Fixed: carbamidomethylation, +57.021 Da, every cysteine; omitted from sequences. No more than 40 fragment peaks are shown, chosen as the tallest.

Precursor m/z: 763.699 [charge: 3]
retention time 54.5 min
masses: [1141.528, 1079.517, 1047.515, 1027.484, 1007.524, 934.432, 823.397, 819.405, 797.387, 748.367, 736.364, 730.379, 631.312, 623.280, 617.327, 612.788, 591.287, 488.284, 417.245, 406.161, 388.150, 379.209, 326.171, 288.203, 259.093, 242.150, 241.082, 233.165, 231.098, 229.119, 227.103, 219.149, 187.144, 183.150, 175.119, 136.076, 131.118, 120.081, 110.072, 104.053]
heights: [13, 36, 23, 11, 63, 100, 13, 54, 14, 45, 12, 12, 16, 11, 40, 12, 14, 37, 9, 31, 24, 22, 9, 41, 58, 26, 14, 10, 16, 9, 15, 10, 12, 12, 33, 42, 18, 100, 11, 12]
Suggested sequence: LQEDHLSFGNTLDAMEAEIR
Chance of being right: 99%
Alternative assignments: none in contention
Calculated monoisotopic mass: 2288.0743 Da | Residues whose order the peaks leave open: L1-Q2, E3-H5, F8-G9
Ions assigned:
* 104.05 = immonium M
* 110.07 = immonium H
* 120.08 = immonium F
* 175.12 = y1
* 229.12 = internal LD
* 242.15 = b2
* 288.20 = y2
* 417.25 = y3
* 488.28 = y4
* 612.79 = b11-H2O++
* 617.33 = y5
* 623.28 = b5
* 736.36 = b6
* 748.37 = y6
* 819.41 = y7
* 823.40 = b7
* 934.43 = y8
* 1027.48 = b9
* 1047.52 = y9
* 1141.53 = b10

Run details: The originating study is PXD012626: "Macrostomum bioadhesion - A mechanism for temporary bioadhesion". Origin (species): Macrostomum lignano. Experimental condition: strain: DV1; material: tail tissue; extract: deglycosylated. Digested with trypsin. These are HCD spectra acquired on Q Exactive.